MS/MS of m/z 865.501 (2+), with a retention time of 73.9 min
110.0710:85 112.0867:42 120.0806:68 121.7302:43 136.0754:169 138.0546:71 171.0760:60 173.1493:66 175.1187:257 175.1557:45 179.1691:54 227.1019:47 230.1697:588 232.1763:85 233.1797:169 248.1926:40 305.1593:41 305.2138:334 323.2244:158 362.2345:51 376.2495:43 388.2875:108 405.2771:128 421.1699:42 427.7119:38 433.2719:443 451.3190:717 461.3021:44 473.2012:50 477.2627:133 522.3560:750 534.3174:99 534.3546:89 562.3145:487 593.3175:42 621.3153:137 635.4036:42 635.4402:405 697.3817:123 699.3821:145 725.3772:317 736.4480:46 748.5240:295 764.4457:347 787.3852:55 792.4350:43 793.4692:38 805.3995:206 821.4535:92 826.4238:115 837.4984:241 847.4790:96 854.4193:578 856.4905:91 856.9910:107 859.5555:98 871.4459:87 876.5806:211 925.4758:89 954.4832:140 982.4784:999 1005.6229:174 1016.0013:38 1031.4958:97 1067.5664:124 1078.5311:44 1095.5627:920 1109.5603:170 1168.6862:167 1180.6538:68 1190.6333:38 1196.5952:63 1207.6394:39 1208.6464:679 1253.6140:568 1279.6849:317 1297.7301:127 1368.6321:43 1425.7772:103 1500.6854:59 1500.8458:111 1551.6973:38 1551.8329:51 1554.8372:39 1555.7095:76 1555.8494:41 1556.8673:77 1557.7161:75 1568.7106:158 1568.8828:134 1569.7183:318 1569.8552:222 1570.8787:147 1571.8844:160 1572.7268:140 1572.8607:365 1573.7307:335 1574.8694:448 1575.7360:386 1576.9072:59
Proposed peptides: {"(tmtpro)-QEYEQLIAK(tmtpro)": "99%"}
Elemental formula: C66[13C]14H130N14[15N]4O23; Calculated monoisotopic mass: 1728.9907 Da; Share of listed intensity explained: 52%; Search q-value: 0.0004; Protein match: Keratin, type I cytoskeletal 9 (KRT9, P35527); Protein's organism: Homo sapiens; Observed mass: 1728.987 Da; Residues the ladder does not order: none
Fragment ions: 136.0754 is immonium Y | 305.2138 is whole tag | 405.2771 is a1+ | 421.1699 is internal-YEQ | 433.2719 is b1+ | 451.3190 is y1+ | 522.3560 is y2+ | 534.3174 is a2+ | 562.3145 is b2+ | 635.4402 is y3+ | 697.3817 is a3+ | 725.3772 is b3+ | 748.5240 is y4+ | 826.4238 is a4+ | 854.4193 is b4+ | 856.4905 is p-H2O++ | 856.9910 is p-NH3++ | 859.5555 is y5-NH3+ | 876.5806 is y5+ | 954.4832 is a5+ | 982.4784 is b5+ | 1005.6229 is y6+ | 1067.5664 is a6+ | 1078.5311 is b6-NH3+ | 1095.5627 is b6+ | 1168.6862 is y7+ | 1180.6538 is a7+ | 1190.6333 is b7-H2O+ | 1208.6464 is b7+ | 1279.6849 is b8+ | 1297.7301 is y8+
Likely interfering peptide: (tmtpro)-GDGSPSPEYTLFR, charge 2, m/z 865.44; its peaks: 175.1187 is y1+ | 477.2627 is b2+ | 621.3153 is b4+ | 699.3821 is y5+ | 805.3995 is b6+ | 925.4758 is y7+ | 1031.4958 is b8+ | 1109.5603 is y9+ | 1196.5952 is y10+ | 1253.6140 is y11+ | 1368.6321 is y12+

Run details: Sample species: Homo sapiens. The proteins had been digested by trypsin. The fragmentation method was HCD, and the measurements were made on Orbitrap Exploris 480.